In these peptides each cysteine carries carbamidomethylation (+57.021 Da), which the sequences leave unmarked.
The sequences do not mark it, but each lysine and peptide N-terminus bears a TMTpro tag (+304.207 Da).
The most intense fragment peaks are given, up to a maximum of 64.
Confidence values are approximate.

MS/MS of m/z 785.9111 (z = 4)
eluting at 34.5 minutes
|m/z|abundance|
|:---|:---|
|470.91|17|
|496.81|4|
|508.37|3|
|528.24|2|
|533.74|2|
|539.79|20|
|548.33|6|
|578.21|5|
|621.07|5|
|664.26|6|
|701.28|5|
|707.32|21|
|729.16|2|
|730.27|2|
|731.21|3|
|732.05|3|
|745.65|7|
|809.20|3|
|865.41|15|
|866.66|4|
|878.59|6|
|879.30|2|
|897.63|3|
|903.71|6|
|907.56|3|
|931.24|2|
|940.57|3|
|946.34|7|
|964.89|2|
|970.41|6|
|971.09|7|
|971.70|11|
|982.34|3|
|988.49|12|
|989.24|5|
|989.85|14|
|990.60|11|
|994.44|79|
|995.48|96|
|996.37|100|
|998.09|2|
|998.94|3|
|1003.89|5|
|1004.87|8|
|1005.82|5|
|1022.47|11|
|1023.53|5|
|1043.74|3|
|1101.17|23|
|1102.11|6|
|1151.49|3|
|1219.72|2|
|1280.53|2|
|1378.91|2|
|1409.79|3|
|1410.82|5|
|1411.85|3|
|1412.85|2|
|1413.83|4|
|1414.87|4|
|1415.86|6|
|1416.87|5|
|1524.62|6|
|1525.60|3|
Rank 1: QDTEEDEEEDEKDKGK [confident, 99%]
Mods: only the fixed ones | Formula: C107[13C]28H218N24[15N]8O51 | Precursor mass error: +0.1 ppm | Share of listed intensity explained: 47% | Bond coverage: 9 of 15 | Source protein: Nuclear migration protein nudC (NUDC, Q9Y266) | Location: 143-158
Interpreted peaks: 470.91 [y3^2+]; 508.37 [y2]; 548.33 [b2]; 707.32 [y10^3+]; 865.41 [y14^3+]; 907.56 [b5]; 931.24 [y8^2+]; 940.57 [y3]; 994.44 [a6]; 995.48 [y9^2+]; 1022.47 [b6]; 1023.53 [b6 isotope]; 1101.17 [b13^2+]; 1151.49 [b7]; 1280.53 [b8]; 1409.79 [b9]; 1524.62 [b10]; 1525.60 [b10 isotope]

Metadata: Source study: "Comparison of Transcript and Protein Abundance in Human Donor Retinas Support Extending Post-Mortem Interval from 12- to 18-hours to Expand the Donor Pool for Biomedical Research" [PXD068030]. The sample originates from Homo sapiens. Experimental condition: material: retina (macular punch inferior to fovea); mixed in multiplex: post-mortem interval 12 h and 18 h, 7 donors; fraction: high pH fraction 22% acetonitrile. Cleaved with trypsin. Run on Orbitrap Eclipse, fragmented with CID. Low-resolution MS/MS; allow 0.5 m/z on fragment masses.